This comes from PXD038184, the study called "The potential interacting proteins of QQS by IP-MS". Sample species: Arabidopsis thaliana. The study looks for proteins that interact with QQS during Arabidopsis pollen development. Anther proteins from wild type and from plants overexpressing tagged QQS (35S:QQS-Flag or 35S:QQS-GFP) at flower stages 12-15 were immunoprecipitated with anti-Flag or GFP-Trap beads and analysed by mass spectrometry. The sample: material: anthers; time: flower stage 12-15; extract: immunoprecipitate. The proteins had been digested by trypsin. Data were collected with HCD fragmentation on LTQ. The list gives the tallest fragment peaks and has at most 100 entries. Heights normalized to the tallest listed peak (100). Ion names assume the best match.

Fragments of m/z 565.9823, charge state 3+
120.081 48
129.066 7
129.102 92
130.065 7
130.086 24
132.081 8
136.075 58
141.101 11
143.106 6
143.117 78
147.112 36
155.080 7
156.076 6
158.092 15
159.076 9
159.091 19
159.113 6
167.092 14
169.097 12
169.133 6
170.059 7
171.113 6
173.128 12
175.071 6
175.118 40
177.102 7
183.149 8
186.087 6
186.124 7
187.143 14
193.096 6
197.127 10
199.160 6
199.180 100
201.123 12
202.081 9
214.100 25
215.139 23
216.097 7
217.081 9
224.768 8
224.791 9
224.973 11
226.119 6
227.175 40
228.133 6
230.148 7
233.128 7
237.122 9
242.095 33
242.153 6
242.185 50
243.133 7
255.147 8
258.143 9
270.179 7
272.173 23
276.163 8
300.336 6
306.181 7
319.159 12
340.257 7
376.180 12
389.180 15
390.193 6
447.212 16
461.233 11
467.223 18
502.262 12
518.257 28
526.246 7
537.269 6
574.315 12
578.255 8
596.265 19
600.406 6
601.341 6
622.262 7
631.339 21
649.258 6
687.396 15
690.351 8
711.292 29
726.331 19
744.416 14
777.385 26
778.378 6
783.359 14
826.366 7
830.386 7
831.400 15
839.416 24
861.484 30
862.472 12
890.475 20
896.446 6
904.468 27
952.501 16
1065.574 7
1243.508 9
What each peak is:
y1	147.112
y2	319.159
y3	376.180
y4	447.212
y5	518.257
y6	631.339
y7	744.416
b7	726.331
b8	839.416
b9	952.501
b10	1065.574
y1-H2O	129.102
y1-NH3	130.086
Proposed peptide: KPAEDGQLIILAAGD[Carbamidomethyl]K (confidence 40%) or other (confidence 60%)
Measured neutral mass: 1694.925 Da